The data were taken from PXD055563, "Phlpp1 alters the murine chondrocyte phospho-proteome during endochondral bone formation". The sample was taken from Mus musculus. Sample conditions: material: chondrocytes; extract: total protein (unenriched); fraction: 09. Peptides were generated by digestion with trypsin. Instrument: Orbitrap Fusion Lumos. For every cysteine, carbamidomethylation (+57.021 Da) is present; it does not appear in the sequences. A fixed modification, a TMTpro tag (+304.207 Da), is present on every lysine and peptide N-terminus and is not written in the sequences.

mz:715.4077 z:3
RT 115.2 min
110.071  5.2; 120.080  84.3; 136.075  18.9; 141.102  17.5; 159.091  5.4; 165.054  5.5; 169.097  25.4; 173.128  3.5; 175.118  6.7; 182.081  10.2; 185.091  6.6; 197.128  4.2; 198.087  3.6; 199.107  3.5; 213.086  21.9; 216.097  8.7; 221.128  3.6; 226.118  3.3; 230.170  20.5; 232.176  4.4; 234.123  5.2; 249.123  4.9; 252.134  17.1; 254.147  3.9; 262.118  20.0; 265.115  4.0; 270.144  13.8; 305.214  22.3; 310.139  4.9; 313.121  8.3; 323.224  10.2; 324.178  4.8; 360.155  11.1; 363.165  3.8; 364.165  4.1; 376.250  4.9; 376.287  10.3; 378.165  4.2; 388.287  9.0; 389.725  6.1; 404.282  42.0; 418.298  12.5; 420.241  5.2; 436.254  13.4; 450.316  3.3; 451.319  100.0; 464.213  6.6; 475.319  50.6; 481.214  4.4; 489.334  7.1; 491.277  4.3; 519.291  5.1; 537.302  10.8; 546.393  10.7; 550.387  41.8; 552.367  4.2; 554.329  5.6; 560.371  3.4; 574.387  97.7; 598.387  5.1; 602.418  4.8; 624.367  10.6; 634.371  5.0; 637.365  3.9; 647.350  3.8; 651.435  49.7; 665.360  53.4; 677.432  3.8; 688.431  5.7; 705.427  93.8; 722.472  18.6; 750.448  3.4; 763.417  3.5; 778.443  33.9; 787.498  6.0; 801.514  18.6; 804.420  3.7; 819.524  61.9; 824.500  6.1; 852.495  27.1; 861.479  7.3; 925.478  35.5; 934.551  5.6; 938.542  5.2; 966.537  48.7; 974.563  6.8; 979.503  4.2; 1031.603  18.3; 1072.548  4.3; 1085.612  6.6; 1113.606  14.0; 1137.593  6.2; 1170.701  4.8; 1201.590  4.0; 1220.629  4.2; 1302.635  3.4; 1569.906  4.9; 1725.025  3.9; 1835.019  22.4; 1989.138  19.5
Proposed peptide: VAVMFNFPDPATVK
Confidence: 99%
Modifications: only the fixed ones | Explained intensity: 65% | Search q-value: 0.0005 | Protein match: Lipopolysaccharide-responsive and beige-like anchor protein (Lrba, Q9ESE1) | Protein's organism: Mus musculus | Precursor neutral mass: 2143.201 Da
Peak labels:
120.080 immonium F
141.102 internal PA-CO
169.097 internal PA
185.091 internal PD-CO
213.086 internal PD
234.123 internal FN-CO
252.134 internal PAT-H2O
262.118 internal FN
270.144 internal PAT
305.214 tag ion
310.139 internal PDP
360.155 internal FPD
376.287 a1
404.282 b1
451.319 y1
475.319 b2
546.393 a3
550.387 y2
574.387 b3
651.435 y3
677.432 a4
705.427 b4
722.472 y4
801.514 y5-H2O
819.524 y5
824.500 a5
852.495 b5
934.551 y6
938.542 a6
966.537 b6
1031.603 y7
1085.612 a7
1113.606 b7